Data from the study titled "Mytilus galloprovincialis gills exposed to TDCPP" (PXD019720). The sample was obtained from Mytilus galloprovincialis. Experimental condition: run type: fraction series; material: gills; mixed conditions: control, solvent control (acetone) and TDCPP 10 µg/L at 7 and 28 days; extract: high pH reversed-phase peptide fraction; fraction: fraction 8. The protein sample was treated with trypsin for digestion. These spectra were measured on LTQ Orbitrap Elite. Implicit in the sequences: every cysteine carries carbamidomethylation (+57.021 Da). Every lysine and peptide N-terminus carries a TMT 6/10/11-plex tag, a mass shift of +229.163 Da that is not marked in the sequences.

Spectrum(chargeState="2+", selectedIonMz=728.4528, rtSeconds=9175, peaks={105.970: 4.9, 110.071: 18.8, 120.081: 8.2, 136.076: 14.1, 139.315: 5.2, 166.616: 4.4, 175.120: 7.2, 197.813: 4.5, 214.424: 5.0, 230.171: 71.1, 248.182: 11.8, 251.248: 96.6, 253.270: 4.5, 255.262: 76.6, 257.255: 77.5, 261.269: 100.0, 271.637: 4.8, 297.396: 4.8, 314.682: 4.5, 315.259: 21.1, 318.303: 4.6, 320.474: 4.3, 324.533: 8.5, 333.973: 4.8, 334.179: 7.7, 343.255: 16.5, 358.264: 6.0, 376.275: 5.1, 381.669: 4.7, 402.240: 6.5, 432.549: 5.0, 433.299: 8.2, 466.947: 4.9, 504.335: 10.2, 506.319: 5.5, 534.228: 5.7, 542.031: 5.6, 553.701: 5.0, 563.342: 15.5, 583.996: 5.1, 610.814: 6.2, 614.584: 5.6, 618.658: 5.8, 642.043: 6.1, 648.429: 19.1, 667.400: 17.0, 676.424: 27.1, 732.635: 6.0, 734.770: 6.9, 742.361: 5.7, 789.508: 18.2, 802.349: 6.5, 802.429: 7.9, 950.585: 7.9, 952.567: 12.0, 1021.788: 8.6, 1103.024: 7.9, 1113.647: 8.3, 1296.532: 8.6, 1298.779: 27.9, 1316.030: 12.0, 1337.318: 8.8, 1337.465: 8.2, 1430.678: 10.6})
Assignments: 136.076: imm(Y); 230.171: tag ion; 315.259: a1; 343.255: b1; 358.264: y1-H2O; 376.275: y1; 433.299: y2; 504.335: y3; 506.319: b2; 563.342: b3; 648.429: a4; 667.400: y4; 676.424: b4; 789.508: b5; 950.585: y7; 952.567: b6; 1113.647: y8
Possible peptides:
1) LYGIIYAGK (confidence 0.99)
PTMs: only the fixed ones | Monoisotopic mass: 1454.8903 Da | Mass error: +0.5 ppm | Cleavages seen: 8 of 8 | From protein: Staphylococcal nuclease domain-containing protein 1 (MGAL_10B092222A, A0A8B6CGD1) | Taxon: Mytilus galloprovincialis | Residues the ladder does not order: none